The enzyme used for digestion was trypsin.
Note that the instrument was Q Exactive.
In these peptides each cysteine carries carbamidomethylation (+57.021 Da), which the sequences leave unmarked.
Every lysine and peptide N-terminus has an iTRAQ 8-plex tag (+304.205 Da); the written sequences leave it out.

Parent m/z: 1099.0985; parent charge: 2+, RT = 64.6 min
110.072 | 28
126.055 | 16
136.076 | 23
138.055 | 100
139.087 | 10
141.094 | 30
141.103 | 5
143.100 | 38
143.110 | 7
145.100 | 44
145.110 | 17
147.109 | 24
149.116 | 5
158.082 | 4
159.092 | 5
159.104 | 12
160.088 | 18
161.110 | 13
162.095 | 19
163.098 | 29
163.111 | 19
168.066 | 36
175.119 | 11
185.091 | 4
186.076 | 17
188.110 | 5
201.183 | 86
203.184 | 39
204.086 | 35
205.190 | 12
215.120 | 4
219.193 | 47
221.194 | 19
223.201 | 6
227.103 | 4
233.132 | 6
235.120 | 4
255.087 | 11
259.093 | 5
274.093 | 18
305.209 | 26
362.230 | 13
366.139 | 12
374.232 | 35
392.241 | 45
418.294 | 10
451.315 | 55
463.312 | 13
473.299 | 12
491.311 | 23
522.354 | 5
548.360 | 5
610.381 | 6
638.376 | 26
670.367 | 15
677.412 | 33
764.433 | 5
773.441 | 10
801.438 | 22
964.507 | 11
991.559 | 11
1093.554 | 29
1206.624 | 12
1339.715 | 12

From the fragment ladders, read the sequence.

In neutral form, the 2+ precursor at m/z 1099.0985 has a mass of 2196.182 Da.

The y ions, taken from the C-terminus, build up from water plus a proton (19.018):
y1 451.315: +432.297 = K(+304.21)
y3 677.412: +226.097 = a gap that may be E + P (this step gives no order)
y4 764.433: +87.021 = S
y6 991.559: +227.126 = a gap that may be A + R, or L/I + N, or Q + V (this step gives no order)
Delta mass, final y ion to intact peptide (MH+): 1205.63 = unidentified residues

b ladder, read from the N-terminal end, beginning with a proton (1.007):
b1 392.241: +391.234 = S with the terminal +304.21
b2 491.311: +99.070 = V
b3 638.376: +147.065 = F
b4 801.438: +163.062 = Y
b5 964.507: +163.069 = Y
b6 1093.554: +129.047 = E
b7 1206.624: +113.070 = L/I

These steps get as far as SVFYYEL[gap 227.126]S[gap 226.097]K, leaving the gaps open. Mass does not tell L from I, so L stands for either.

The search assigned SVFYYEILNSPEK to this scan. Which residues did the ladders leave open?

- LN: calculated 227.127, observed 227.126
- PE: calculated 226.095, observed 226.097
Peptide mass: 2196.193 Da (calculated).

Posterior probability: 99%
Identified fragments: y1+ 451.32 | y3+ 677.41 | y4+ 764.43 | y6+ 991.56 | b1+ 392.24 | b2+ 491.31 | b3+ 638.38 | b4+ 801.44 | b5+ 964.51 | b6+ 1093.55 | b7+ 1206.62 | b2-H2O+ 473.30 | a2+ 463.31 | a3+ 610.38 | a4+ 773.44 | imm. Y 136.08 | intact tag 305.21